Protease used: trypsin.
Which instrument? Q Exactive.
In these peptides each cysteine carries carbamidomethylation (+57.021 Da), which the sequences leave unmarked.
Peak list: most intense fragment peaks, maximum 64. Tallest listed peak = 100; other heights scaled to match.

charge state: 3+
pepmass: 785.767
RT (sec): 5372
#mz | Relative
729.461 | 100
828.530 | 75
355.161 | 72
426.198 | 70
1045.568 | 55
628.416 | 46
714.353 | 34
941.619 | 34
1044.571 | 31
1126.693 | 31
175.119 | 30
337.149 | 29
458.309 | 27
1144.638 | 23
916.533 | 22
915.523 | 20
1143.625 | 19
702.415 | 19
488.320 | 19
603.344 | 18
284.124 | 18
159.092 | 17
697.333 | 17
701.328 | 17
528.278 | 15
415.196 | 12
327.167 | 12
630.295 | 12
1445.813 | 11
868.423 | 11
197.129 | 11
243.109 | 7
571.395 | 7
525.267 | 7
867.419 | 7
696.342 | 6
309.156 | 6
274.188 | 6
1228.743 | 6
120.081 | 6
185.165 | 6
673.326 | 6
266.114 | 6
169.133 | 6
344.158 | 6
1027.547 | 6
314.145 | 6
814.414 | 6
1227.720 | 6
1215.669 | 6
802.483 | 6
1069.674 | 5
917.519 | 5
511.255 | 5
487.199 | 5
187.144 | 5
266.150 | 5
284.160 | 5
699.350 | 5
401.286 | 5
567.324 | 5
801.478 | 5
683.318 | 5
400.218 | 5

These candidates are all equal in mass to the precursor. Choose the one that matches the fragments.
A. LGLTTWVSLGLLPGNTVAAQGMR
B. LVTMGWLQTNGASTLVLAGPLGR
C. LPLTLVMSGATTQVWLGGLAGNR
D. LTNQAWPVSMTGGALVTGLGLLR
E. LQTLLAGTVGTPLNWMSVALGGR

LTNQAWPVSMTGGALVTGLGLLR, option D. Matching b and y ions: 1 for A, 1 for B, 1 for C, 13 for D and 1 for E.

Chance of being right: 99%
Explained peaks:
m/z 729.46: y7+
m/z 828.53: y8+
m/z 628.42: y6+
m/z 714.35: b6+
m/z 941.62: y9+
m/z 1126.69: y12+
m/z 175.12: y1+
m/z 458.31: y4+
m/z 159.09: Imm-W
m/z 697.33: b6-NH3+
m/z 528.28: b5+
m/z 415.20: TNQA internal
m/z 1445.81: y15+
m/z 197.13: b2-H2O+
m/z 243.11: NQ internal
m/z 571.40: y5+
m/z 696.34: b6-H2O+
m/z 344.16: TNQ internal
m/z 314.15: NQA internal
m/z 1069.67: y11+
m/z 511.26: b5-NH3+
m/z 187.14: a2+
m/z 266.15: PVS-H2O internal
m/z 284.16: PVS internal
m/z 401.29: y3+